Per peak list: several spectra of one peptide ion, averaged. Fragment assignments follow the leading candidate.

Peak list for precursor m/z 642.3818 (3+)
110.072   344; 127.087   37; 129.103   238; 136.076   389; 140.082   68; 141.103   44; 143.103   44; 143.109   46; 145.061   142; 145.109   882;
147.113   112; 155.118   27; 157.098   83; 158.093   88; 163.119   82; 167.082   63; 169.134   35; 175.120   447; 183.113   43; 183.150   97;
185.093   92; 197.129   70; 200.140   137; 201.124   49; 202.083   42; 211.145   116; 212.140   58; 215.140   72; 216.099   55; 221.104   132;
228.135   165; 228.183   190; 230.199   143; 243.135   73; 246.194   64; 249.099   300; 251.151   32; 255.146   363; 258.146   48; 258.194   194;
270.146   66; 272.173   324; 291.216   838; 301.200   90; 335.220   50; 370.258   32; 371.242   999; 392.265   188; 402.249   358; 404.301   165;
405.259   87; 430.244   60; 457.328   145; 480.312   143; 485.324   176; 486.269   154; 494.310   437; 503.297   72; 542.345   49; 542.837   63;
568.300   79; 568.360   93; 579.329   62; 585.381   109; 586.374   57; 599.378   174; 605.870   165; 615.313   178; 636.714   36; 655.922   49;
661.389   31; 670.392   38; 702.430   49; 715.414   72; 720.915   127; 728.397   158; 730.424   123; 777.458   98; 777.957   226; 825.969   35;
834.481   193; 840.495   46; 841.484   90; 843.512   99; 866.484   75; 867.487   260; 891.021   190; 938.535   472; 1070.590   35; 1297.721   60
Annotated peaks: 175.120 y1, 272.173 y2, 371.242 y3, 486.269 y4, 615.313 y5, 728.397 y6, 841.484 y7, 938.535 y8, 605.870 y9^2, 670.392 y10^2, 720.915 y11^2, 777.458 y12^2, 834.481 y13^2, 258.194 b1, 485.324 b3, 586.374 b4, 715.414 b5, 494.310 b6^2, 542.837 b7^2, 599.378 b8^2, 655.922 b9^2, 777.957 b11^2, 158.093 y1-17, 255.146 y2-17, 661.389 y10-18^2, 825.969 y13-17^2, 568.360 b4-18, 230.199 a1, 457.328 a3, 636.714 parent-17^3, 169.134 VP-28 internal, 183.150 PL-28 internal, 197.129 VP internal, 200.140 NL-28 internal, 211.145 PL internal, 215.140 LT internal, 228.135 NL internal, 243.135 IE internal, 370.258 K[iTRAQ4plex]P internal, 402.249 EK[iTRAQ4plex] internal, 503.297 TEK[iTRAQ4plex] internal, 568.300 PLIED internal, 145.109 cleaved tag
Candidate: [iTRAQ4plex]-INLTEK[iTRAQ4plex]PLIEDVPR
Conf.: 99%
Molecular formula: C81[13C]6H149N21[15N]2O25
Calculated mass: 1924.1237 Da
Backbone bonds with an ion: 13 of 13

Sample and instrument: The sample under study is from Plasmodium falciparum. For these spectra the fragmentation method was HCD.